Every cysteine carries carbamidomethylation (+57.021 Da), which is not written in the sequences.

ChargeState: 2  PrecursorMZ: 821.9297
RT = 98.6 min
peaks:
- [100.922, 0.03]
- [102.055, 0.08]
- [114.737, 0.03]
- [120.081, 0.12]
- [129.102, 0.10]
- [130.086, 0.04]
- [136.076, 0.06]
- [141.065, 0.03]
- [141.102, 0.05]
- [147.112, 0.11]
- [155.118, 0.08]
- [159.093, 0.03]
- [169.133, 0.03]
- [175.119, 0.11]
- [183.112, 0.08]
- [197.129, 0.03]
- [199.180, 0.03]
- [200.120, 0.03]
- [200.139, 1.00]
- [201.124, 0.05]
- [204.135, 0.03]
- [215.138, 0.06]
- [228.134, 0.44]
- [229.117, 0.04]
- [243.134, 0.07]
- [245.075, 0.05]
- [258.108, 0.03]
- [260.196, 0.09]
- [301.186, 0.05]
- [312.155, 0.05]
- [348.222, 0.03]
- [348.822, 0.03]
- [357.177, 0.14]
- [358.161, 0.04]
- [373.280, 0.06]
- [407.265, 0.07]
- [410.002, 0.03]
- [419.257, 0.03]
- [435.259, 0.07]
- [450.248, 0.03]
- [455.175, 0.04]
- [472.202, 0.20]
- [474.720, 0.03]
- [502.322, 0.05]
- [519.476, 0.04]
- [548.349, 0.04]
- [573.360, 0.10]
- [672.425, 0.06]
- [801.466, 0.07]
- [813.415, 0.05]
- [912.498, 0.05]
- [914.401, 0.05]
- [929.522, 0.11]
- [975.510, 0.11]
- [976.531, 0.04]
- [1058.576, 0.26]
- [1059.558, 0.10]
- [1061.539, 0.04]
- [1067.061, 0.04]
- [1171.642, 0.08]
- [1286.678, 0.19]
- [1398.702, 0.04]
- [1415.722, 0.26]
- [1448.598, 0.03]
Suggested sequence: NIEDIEQEVAEILK
Certainty: 99%
Mods: none | Chemical formula: C71H119N17O27 | Calculated monoisotopic mass: 1641.8461 Da | Intensity explained: 70% | Bond coverage: 12 of 13 | Species: Marchantia polymorpha | Precursor neutral mass: 1641.845 Da
Ion assignments:
- a2, 200.139
- b2, 228.134
- y9, 1058.576
- y12, 1415.722
- b4, 472.202
- y11, 1286.678
- b3, 357.177
- y8, 929.522
- y1, 147.112
- y1-H2O, 129.102
- y5, 573.360
- y2, 260.196
- y10, 1171.642
- imm. E, 102.055
- y7, 801.466
- int(IE), 243.134
- y3, 373.280
- y6, 672.425
- int(IE-CO), 215.138
- y4, 502.322
- int(DI-CO), 201.124
- y8-NH3, 912.498
- parent-NH3^2, 813.415
- int(ED), 245.075
- b4-NH3, 455.175
- int(IED), 358.161
- int(DI), 229.117
- y1-NH3, 130.086
- y12-NH3, 1398.702
- int(EQ), 258.108

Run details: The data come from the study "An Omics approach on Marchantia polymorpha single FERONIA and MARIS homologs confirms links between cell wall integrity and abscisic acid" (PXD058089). The specimen is from Marchantia polymorpha. The sample: run type: fraction series; material: thallus with rhizoids; pooled conditions: Tak-1, Tak-2, Mpfer-1, Mpmri-1; extract: strong cation exchange fractionation; fraction: SCX fraction 8. Proteolytic enzyme: trypsin. The spectra come from Q Exactive Plus, and fragmentation was by HCD.